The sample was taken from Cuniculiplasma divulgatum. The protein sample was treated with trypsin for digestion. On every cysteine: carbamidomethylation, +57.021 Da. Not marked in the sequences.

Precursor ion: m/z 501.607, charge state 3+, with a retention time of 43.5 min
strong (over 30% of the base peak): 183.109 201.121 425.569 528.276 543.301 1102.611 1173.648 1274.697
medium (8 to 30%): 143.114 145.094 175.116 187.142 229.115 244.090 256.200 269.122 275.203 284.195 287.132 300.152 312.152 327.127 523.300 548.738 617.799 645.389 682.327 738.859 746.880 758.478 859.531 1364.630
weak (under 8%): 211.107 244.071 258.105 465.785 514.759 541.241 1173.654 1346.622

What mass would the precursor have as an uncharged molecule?
1501.799 Da, calculated as (m/z − 1.00728) × 3.

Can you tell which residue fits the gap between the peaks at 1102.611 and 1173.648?
Spacing 71.037 -> alanine (A), residue mass 71.037.

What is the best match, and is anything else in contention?
1. EVTAGDATLEQIKK (high, 99%)

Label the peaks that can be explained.
275.203 y2; 645.389 y5; 758.478 y6; 859.531 y7; 465.785 y8^2; 523.300 y9^2; 1102.611 y10; 1173.648 y11; 1274.697 y12; 425.569 y12^3; 229.115 b2; 543.301 y10-NH3^2; 211.107 b2-H2O; 312.152 b3-H2O; 201.121 a2